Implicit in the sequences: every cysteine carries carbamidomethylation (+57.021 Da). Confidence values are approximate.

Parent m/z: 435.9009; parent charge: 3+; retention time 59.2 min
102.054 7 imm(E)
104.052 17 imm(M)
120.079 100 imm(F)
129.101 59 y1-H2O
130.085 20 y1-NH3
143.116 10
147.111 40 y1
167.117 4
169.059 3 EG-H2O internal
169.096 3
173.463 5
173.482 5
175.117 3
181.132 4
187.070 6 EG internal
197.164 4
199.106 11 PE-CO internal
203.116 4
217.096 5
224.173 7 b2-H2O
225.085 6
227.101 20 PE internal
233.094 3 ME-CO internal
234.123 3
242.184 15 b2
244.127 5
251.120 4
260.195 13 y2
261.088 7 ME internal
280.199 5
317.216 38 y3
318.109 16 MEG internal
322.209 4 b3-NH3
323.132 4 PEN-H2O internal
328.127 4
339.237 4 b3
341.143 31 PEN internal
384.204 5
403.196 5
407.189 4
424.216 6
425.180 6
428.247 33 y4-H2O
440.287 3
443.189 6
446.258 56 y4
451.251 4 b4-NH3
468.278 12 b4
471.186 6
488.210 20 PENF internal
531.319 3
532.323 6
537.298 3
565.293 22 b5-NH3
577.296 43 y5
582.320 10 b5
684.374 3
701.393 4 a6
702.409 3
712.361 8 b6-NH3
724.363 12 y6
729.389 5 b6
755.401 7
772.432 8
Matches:
1) KLPENFMEGLK (99%)
Calculated monoisotopic mass: 1304.6799 Da
Error: +0.8 ppm
Explained intensity: 82%
Backbone bonds with an ion: 9 of 10
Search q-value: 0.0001
Residues whose order the peaks leave open: K1-L2

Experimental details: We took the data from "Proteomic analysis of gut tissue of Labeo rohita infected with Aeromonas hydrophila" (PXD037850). Species: Labeo rohita. Experimental condition: material: intestine tissue; treatment: vehicle (PBS injection); time: 48 hours post infection. Proteolysis was carried out with trypsin. The mass spectrometer used was Orbitrap Fusion, with HCD as the fragmentation method.